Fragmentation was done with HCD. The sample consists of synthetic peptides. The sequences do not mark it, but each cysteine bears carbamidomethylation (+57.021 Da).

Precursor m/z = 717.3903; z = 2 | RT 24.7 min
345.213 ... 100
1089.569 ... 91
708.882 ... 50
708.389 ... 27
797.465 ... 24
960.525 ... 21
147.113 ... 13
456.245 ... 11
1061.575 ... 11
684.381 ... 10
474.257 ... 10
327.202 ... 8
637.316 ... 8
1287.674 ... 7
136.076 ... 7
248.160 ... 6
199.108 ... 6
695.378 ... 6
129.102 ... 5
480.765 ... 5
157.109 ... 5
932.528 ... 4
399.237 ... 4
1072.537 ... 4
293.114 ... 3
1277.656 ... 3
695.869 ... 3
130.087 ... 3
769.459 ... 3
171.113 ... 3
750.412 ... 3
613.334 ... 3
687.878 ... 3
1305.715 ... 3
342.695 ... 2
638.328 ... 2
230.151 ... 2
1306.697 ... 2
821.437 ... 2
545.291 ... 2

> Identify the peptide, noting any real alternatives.
1) RQITNALYEPTK (prob. 0.99)

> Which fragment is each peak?
m/z 129.102: y1-H2O
m/z 130.087: y1-NH3
m/z 136.076: Imm-Y
m/z 147.113: y1
m/z 171.113: PT-CO internal
m/z 199.108: PT internal
m/z 230.151: y2-H2O
m/z 248.160: y2
m/z 293.114: YE internal
m/z 327.202: y3-H2O
m/z 342.695: b6^2+
m/z 345.213: y3
m/z 399.237: b7^2+
m/z 456.245: y4-H2O
m/z 474.257: y4
m/z 480.765: b8^2+
m/z 545.291: b9^2+
m/z 613.334: b5
m/z 637.316: y5
m/z 684.381: b6
m/z 708.389: p-H2O^2+
m/z 708.882: p-NH3^2+
m/z 750.412: y6
m/z 797.465: b7
m/z 821.437: y7
m/z 932.528: a8
m/z 960.525: b8
m/z 1061.575: a9
m/z 1072.537: b9-NH3
m/z 1089.569: b9
m/z 1277.656: y11
m/z 1287.674: b11

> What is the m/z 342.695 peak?
For m/z 342.695, the assignment is b6^2+: the first 6 residues (RQITNA), charge 2+.

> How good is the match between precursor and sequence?
Calculated m/z 717.3910 implies an error of -1.0 ppm.